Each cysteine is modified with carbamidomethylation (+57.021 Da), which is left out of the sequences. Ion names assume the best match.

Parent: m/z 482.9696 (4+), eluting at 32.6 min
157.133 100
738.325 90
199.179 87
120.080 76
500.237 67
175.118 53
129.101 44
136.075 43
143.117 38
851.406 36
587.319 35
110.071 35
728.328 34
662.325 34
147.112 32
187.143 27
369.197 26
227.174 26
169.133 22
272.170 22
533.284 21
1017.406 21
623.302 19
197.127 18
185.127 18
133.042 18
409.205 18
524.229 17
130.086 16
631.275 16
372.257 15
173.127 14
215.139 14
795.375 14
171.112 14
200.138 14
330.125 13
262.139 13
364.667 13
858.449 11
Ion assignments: 175.118: y1; 369.197: y3; 500.237: y4; 631.275: y5; 728.328: y6; 364.667: y6^2; 185.127: b2; 157.133: a2; 110.071: Imm-H; 120.080: Imm-F; 133.042: Imm-C(cam)
Likeliest peptide: AICESLHEFNPMMGHR
ID confidence: strong
Other candidates: n/a
Chemical formula: C81H125N25O24S3
Error: +0.1 ppm
Neutral mass: 1927.849 Da
Further peaks fit a co-eluting peptide: LLDVDFDK/2 at m/z 482.75, with 147.112: y1; 227.174: b2; 262.139: y2; 409.205: y3; 524.229: y4; 623.302: y5; 738.325: y6; 851.406: y7

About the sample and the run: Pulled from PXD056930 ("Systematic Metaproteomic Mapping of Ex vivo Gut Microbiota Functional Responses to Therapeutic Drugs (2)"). The sample: organism: human gut metagenome; material: feces (ex vivo cultured gut microbiota). Enzyme used for proteolysis: trypsin. Instrument = Orbitrap Exploris 480; fragmentation = HCD.